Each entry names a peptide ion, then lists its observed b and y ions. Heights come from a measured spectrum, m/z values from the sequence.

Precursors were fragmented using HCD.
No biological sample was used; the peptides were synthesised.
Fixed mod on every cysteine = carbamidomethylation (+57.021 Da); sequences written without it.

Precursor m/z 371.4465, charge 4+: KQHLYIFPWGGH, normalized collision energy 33
156.077   100 y1
213.098   23 y2
254.156   2 b4^2+
257.161   1 b2
270.120   64 y3
277.130   6 y5^2+
335.687   20 b5^2+
392.229   13 b6^2+
394.220   8 b3
407.206   8 y7^2+
456.199   19 y4
465.763   4 b7^2+
507.304   11 b4
553.252   5 y5
670.367   17 b5
783.451   8 b6
930.520   1 b7

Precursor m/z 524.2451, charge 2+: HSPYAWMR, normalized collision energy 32
175.119   9 y1
225.098   65 b2
412.200   3 y6^2+
455.716   1 y7^2+
492.239   4 y3
563.276   5 y4
726.339   8 y5
823.392   100 y6
910.424   29 y7

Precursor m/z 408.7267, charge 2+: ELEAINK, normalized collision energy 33
147.113   43 y1
223.142   2 y4^2+
261.156   100 y2
374.240   28 y3
445.277   44 y4
574.320   37 y5
687.404   3 y6

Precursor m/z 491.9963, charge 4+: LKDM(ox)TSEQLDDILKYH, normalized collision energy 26
156.077   88 y1
242.186   14 b2
252.628   1 b4^2+
280.663   4 y4^2+
303.152   13 b5^2+
319.140   24 y2
337.205   12 y5^2+
339.519   4 y8^3+
346.668   9 b6^2+
357.213   4 b3
382.205   8 y9^3+
394.719   21 y6^2+
411.189   10 b7^2+
425.219   3 y10^3+
447.235   27 y3
452.232   43 y7^2+
475.218   9 b8^2+
487.912   2 y12^3+
504.249   9 b4
508.774   100 y8^2+
560.319   40 y4
572.803   64 y9^2+
603.969   7 b15^3+
605.296   16 b5
617.965   25 y15^3+
637.325   48 y10^2+
673.403   9 y5
680.841   18 y11^2+
692.328   9 b6
731.365   4 y12^2+
788.430   9 y6
821.371   8 b7
903.457   15 y7
905.451   2 b15^2+
949.430   3 b8
1016.541   7 y8

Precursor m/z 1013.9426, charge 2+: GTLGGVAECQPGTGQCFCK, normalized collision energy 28
147.113   3 y1
307.143   9 y2
329.182   2 b4
386.203   4 b5
454.212   6 y3
485.272   7 b6
556.309   5 b7
614.242   10 y4
685.352   7 b8
742.301   4 y5
771.810   3 y13^2+
799.323   15 y6
821.345   2 y14^2+
845.382   5 b9
849.855   2 y15^2+
878.366   8 y16^2+
900.370   5 y7
934.908   7 y17^2+
957.392   8 y8
973.441   15 b10
1054.444   100 y9
1070.494   2 b11
1182.503   6 y10
1228.563   2 b13
1342.534   15 y11
1471.576   9 y12
1542.613   15 y13

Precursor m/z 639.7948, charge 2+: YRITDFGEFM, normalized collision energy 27
150.058   21 y1
297.127   40 y2
320.172   2 b2
427.214   1 b7^2+
433.256   1 b3
491.735   6 b8^2+
534.303   3 b4
565.269   1 b9^2+
649.330   9 b5
796.399   11 b6
853.420   11 b7
982.463   100 b8
1129.531   24 b9

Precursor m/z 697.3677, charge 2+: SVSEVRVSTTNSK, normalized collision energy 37
147.113   54 y1
187.108   67 b2
234.145   100 y2
274.140   12 b3
348.188   32 y3
403.182   11 b4
449.235   18 y4
496.280   23 y9^2+
502.251   4 b5
550.283   9 y5
604.318   30 y11^2+
637.315   16 y6
653.852   7 y12^2+
658.352   35 b6
736.384   9 y7
757.420   9 b7
844.452   18 b8
892.485   12 y8
945.500   21 b9
991.553   23 y9
1046.548   37 b10
1120.596   9 y10
1160.591   61 b11
1207.628   72 y11
1247.623   18 b12

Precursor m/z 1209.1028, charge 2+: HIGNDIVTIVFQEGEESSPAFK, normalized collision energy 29
147.113   10 y1
251.150   96 b2
294.181   21 y2
308.172   7 b3
422.215   10 b4
462.271   100 y4
537.242   57 b5
549.303   26 y5
636.335   32 y6
650.326   58 b6
749.394   85 b7
765.378   25 y7
850.442   31 b8
894.420   7 y8
951.442   47 y9
963.526   78 b9
1062.594   79 b10
1080.484   30 y10
1337.721   18 b12
1355.611   78 y12
1454.680   78 y13
1466.764   17 b13
1567.764   28 y14
1652.828   7 b15
1668.812   59 y15
1767.880   31 y16
1868.902   7 b17
1880.964   17 y17
1955.935   13 b18

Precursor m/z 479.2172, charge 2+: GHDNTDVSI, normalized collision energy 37
110.071   21 immonium H
132.102   100 y1
195.088   65 b2
219.134   89 y2
263.106   4 b5^2+
310.115   37 b3
424.158   19 b4
525.205   17 b5
640.232   81 b6
739.301   11 b7